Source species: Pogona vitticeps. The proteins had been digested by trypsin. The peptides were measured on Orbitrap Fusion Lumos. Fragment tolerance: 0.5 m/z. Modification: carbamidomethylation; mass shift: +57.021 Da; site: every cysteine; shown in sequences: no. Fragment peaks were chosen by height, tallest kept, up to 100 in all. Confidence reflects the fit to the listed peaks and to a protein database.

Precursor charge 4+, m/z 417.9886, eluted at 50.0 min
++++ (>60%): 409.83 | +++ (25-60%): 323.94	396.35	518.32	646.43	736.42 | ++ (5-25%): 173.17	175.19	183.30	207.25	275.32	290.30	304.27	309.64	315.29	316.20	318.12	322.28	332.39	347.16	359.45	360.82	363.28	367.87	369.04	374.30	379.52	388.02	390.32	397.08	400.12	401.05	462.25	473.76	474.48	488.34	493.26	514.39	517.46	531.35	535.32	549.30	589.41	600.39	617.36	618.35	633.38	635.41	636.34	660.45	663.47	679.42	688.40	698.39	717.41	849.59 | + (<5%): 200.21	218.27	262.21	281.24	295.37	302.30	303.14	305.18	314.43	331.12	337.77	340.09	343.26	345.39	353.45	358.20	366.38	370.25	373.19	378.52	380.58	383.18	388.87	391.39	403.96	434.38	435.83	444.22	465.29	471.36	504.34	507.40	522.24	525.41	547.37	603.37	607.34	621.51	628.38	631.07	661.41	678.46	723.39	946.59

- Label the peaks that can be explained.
  y2: 275.32
y3: 374.30
y4: 488.34
y5: 635.41
y6: 736.42
y7: 849.59
y8: 946.59
b2: 175.19
b3: 262.21
b7: 723.39
y5-18: 617.36

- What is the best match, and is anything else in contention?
  SSSFKVSPLTFNVKK
Posterior probability: 0.99

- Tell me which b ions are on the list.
  b2, b3 and b7.

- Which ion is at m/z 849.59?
  Identity of m/z 849.59: y7 - the last 7 residues (LTFNVKK), charge 1+.